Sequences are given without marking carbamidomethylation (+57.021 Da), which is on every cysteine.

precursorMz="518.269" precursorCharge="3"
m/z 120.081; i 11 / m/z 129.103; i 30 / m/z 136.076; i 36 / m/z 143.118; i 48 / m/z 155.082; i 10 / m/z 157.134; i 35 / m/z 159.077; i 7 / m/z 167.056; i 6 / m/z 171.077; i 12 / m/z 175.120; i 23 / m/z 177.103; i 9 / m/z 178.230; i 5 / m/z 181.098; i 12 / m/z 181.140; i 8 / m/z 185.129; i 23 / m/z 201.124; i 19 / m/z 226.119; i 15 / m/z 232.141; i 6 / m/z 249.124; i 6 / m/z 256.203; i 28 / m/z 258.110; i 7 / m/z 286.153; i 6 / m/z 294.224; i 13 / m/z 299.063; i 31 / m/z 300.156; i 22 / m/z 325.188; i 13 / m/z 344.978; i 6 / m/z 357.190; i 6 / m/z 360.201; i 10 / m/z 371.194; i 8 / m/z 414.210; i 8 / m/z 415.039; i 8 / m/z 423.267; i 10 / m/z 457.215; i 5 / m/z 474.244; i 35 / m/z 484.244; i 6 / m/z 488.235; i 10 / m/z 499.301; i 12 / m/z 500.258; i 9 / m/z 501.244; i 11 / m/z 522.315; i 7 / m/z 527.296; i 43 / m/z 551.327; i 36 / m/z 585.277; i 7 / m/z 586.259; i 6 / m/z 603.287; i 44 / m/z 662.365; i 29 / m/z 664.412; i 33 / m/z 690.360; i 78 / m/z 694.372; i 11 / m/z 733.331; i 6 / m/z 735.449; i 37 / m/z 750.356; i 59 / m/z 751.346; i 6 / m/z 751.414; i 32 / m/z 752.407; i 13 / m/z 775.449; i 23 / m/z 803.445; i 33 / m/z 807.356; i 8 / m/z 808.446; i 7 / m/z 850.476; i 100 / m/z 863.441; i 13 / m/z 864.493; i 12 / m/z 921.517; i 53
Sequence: RAEGLYLFENGQR
Confidence: 0.99
Modified residues: none | Theoretical neutral mass: 1551.7794 Da | Cleavages seen: 9 of 12 | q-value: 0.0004 | Protein: C-type lectin domain family 11 member A (CLEC11A, Q9Y240) | Taxon: Homo sapiens | Stretches of unproven order: R1-E3, G11-Q12
Assigned peaks: b6 at 690.360; y6 at 750.356; y5 at 603.287; b5 at 527.296; imm. Y at 136.076; y4 at 474.244; b7 at 803.445; a6 at 662.365; a7 at 775.449; y1 at 175.120; int(EGL) at 300.156; y7 at 863.441; a5 at 499.301; imm. F at 120.081; y3 at 360.201; int(AEGL) at 371.194; b4 at 414.210; y5-H2O at 585.277; int(AEG) at 258.110; y5-NH3 at 586.259; y2-NH3 at 286.153; y6-NH3 at 733.331; b3 at 357.190; y4-NH3 at 457.215

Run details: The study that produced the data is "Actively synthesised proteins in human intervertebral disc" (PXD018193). The specimen is from Homo sapiens. Sample conditions: material: annulus fibrosus; clinical group: adolescent idiopathic scoliosis (young, non-degenerated); treatment: ex vivo explant culture with heavy arginine and lysine in hypoxia (1% oxygen); time: 7 days; medium: arginine- and lysine-free alpha-MEM with 10% dialysed FBS, Arg6 and Lys4. enzyme=trypsin. Spectra were recorded on Orbitrap Fusion Lumos using HCD fragmentation.